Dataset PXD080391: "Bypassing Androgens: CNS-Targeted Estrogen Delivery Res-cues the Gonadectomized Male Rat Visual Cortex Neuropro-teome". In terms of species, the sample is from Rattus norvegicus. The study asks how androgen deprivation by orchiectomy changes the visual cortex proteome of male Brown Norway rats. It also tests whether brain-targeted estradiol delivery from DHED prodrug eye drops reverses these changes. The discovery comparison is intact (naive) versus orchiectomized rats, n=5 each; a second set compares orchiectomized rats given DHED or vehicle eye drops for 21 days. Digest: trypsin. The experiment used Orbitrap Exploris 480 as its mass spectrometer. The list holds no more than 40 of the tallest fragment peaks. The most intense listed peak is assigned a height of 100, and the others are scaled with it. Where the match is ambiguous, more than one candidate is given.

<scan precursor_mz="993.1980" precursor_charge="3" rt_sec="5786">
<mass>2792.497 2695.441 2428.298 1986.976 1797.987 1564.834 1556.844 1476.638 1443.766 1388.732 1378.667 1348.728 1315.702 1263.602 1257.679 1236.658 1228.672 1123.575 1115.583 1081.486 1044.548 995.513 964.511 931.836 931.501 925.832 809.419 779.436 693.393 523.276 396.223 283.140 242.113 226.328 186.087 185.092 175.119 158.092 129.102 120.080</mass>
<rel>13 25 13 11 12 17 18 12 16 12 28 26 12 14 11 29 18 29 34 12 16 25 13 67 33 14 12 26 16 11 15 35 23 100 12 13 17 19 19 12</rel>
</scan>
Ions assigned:
y1 +R 175.119
y6 779.436
y8 +TD 995.513
y9 +Q 1123.575
y10 +L 1236.658
y13 +SQL 1564.834
y22 2428.298
y25 +PAV 2695.441
y26 +P 2792.497
y26+++ 931.501
b2 +NA 186.087
b3 +P 283.140
a2 158.092
imm. F 120.080
y26+++ 13C 931.836
Ranked matches: {"NAPPAVAAAVTHEAISQLLQTDLSEFKR": 0.90}
Modifications: none
Molecular formula: C131H213N37O42
Theoretical neutral mass: 2976.5669 Da
Precursor error: +1.8 ppm
Explained intensity: 43%
Protein match: Protein phosphatase 1F (Ppm1f, Q9WVR7)
Residues: 69-96
Species: Rattus norvegicus
Residues the ladder does not order: N1-A2, P4-V6, A7-I15, S16-L18, T21-D22, L23-K27